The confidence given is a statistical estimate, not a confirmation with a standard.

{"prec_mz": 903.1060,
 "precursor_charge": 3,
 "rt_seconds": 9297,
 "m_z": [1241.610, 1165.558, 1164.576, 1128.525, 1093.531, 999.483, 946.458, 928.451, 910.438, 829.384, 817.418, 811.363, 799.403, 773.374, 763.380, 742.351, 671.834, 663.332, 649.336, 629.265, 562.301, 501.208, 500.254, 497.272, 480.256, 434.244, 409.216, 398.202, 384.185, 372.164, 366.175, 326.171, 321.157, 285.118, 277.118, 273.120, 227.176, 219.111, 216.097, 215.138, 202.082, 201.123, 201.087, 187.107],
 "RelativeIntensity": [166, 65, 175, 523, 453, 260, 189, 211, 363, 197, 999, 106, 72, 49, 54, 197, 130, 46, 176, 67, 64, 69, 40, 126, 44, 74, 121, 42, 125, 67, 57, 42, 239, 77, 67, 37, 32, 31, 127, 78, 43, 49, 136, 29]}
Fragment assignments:
int SV	187.11
int AE	201.09
int LS	201.12
int NS	202.08
int IT	215.14
int TN	216.10
int AF	219.11
int NSA	273.12
int FE	277.12
y2	321.16
b3	372.16
int PASQ	384.19
y7++	409.22
y3	434.24
int PASQL	497.27
b9++	500.25
b4	501.21
y4	562.30
b5	629.27
y5	649.34
b12-NH3++	663.33
b12++	671.83
b6	742.35
b14-H2O++	763.38
y7-H2O	799.40
b7-H2O	811.36
y7	817.42
b7	829.38
b8-H2O	910.44
b8	928.45
y8	946.46
b9	999.48
y9	1093.53
b10	1128.53
y10	1164.58
b11	1241.61
Assignment: AYHEQLSVAEITNSAFEPASQLC[+71.0371]K [more likely than not, 75%]

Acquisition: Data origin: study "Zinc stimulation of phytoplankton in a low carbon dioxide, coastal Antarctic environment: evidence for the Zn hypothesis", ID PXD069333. Sample details: organism: marine phytoplankton community (marine metagenome); material: seawater particulate biomass on GFF filter; setting: coastal Antarctic surface ocean, shipboard incubation. Proteins were digested with trypsin. The instrument was Orbitrap Fusion.